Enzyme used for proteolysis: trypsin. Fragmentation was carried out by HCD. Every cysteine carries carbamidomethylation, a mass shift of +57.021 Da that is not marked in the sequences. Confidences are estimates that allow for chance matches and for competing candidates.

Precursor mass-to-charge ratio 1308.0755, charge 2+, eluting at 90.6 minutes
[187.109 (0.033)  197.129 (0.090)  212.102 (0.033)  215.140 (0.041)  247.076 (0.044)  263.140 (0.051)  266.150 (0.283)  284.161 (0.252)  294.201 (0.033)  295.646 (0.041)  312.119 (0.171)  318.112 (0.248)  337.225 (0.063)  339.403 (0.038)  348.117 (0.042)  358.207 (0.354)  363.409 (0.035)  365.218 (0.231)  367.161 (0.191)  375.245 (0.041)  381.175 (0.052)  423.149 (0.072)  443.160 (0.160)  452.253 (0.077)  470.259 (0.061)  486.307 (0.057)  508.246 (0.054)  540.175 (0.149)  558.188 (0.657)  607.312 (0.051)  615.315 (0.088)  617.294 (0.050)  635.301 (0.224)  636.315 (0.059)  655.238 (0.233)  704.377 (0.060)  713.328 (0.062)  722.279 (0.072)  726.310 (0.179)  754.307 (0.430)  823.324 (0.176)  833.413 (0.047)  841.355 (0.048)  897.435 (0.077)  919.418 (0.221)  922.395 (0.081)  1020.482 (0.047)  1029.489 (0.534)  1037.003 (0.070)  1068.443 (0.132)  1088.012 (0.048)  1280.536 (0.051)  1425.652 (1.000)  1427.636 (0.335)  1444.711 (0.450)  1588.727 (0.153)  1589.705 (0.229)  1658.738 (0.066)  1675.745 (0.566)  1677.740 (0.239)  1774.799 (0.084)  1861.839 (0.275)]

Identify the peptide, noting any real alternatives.
(-17.03)-QEAMDPVSVSYPSNYMESMKPNK (confidence 99%)

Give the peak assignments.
{"y12": 1425.652, "b5": 558.188, "y14": 1675.745, "y18^2+": 1029.489, "b7": 754.307, "y3": 358.207, "PVS-H2O internal": 266.150, "y16": 1861.839, "PVS internal": 284.161, "AMD internal": 318.112, "b6": 655.238, "a7": 726.310, "b8-H2O": 823.324, "b3": 312.119, "b4": 443.160, "y13": 1588.727, "b5-H2O": 540.175, "PV internal": 197.129, "y15": 1774.799, "b9-H2O": 922.395, "PSNYME internal": 722.279, "y14-NH3": 1658.738, "y12^2+": 713.328, "PVSVS internal": 470.259, "y6": 704.377, "y4": 486.307, "y7": 833.413, "y18-H2O^2+": 1020.482, "MD internal": 247.076, "PN internal": 212.102, "VS internal": 187.109}

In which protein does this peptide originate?
Krueppel-like factor 3 (KLF3, P57682), residues 11 to 33.

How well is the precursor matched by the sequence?
The calculated m/z is 1308.0768, so the error is -1.0 ppm.

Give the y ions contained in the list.
y3, y4, y6, y7, y12, y13, y14, y15, y16 and y18.